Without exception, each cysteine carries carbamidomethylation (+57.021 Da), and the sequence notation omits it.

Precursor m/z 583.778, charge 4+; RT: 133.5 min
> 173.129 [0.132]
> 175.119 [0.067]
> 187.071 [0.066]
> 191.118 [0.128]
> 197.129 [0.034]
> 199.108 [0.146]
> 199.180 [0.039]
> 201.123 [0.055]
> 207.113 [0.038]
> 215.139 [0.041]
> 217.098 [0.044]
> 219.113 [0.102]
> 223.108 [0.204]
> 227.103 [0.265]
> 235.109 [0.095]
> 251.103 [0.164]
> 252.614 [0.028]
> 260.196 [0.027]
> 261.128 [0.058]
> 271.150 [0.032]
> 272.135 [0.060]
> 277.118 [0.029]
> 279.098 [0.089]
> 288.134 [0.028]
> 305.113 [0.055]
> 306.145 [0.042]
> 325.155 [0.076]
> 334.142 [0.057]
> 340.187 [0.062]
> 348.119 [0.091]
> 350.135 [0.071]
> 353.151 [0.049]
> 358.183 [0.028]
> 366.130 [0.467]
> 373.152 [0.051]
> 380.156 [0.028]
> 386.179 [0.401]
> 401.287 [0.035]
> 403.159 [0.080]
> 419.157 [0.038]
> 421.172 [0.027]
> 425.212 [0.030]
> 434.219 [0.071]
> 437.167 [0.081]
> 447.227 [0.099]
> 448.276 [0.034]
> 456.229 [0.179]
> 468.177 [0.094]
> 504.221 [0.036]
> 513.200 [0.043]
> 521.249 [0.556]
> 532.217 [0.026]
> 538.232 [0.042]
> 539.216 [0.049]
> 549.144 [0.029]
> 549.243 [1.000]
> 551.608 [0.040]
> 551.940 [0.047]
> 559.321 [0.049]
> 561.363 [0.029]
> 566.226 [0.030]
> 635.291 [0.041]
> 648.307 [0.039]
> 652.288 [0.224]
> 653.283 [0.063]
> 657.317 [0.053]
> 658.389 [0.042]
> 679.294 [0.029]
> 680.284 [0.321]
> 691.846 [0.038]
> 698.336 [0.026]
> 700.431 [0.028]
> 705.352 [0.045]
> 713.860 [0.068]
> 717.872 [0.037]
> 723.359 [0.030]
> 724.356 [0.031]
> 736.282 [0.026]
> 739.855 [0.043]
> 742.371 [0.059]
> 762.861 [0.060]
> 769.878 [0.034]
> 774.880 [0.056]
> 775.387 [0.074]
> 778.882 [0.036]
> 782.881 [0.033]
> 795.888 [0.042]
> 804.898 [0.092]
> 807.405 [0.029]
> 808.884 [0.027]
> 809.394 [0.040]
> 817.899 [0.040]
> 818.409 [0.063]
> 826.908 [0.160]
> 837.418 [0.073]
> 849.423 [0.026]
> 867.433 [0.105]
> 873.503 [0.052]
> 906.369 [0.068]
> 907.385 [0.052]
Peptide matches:
  RDNYMPEISTVDPSQLTSIK and a calcium ion in place of two protons (+37.947 Da), position not fixed by the fragments | high, 90%
Taxon: Caenorhabditis elegans
Precursor neutral mass: 2331.083 Da
Peak labels: b4 549.243, a4 521.249, b3 386.179, b5 680.284, a5 652.288, y15 2+ 826.908, y13 2+ 713.860, b7 906.369, int. PEI 340.187, b2 272.135, y12 2+ 657.317, y8 873.503, y13-NH3 2+ 705.352, y15-H2O 2+ 817.899, y12-H2O 2+ 648.307, y4 448.276, y5 561.363, a3 358.183, y2 260.196, b4-NH3 532.217

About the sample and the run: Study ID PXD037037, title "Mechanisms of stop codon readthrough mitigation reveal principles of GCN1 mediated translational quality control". Species listed for the study: Caenorhabditis elegans and Homo sapiens. The enzyme used for digestion was trypsin. The peptide ions were fragmented by HCD; the mass spectrometer was Q Exactive HF.